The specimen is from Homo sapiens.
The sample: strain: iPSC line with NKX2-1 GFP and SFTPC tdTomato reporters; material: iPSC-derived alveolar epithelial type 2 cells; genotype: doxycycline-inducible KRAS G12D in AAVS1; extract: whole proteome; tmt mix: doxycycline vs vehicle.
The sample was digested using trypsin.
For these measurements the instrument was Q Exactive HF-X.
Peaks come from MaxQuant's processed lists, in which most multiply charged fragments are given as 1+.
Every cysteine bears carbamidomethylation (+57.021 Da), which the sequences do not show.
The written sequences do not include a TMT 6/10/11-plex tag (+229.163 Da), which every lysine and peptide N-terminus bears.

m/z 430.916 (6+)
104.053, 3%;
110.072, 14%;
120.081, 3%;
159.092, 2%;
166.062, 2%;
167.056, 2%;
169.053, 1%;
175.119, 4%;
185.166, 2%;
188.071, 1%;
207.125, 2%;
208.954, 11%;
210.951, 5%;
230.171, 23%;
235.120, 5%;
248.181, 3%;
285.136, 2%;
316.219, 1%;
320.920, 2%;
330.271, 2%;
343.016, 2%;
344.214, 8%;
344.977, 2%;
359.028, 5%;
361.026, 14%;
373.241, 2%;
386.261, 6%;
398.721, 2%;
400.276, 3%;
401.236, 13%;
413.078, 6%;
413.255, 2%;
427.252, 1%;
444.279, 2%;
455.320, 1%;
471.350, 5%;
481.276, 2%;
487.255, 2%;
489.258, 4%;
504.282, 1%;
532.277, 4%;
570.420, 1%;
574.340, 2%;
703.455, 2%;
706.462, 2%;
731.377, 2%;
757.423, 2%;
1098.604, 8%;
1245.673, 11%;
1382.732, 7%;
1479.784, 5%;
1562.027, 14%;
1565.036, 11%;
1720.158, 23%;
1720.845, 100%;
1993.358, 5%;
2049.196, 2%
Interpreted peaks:
230.17 → whole tag
110.07 → imm. H
401.24 → b2
1245.67 → y7
1098.60 → y6
344.21 → b1
1382.73 → y8
1479.78 → y9
532.28 → b3
489.26 → y3
175.12 → y1
120.08 → imm. F
104.05 → imm. M
373.24 → a2
2049.20 → y12
159.09 → imm. W
757.42 → internal-FHKD
481.28 → y5++
570.42 → internal-VLK
316.22 → a1
504.28 → a3
Assignment: NGMVLKPHFHKDWQR [99%]
Modifications: only the fixed ones
Monoisotopic mass: 2579.4516 Da
Share of listed intensity explained: 32%
Bonds covered: 10 of 14
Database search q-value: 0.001
Protein: Large ribosomal subunit protein eL13 (RPL13, P26373)
Species: Homo sapiens
Measured neutral mass: 2579.452 Da
Order not fixed by the main ion series: V4-K6, K11-D12, W13-Q14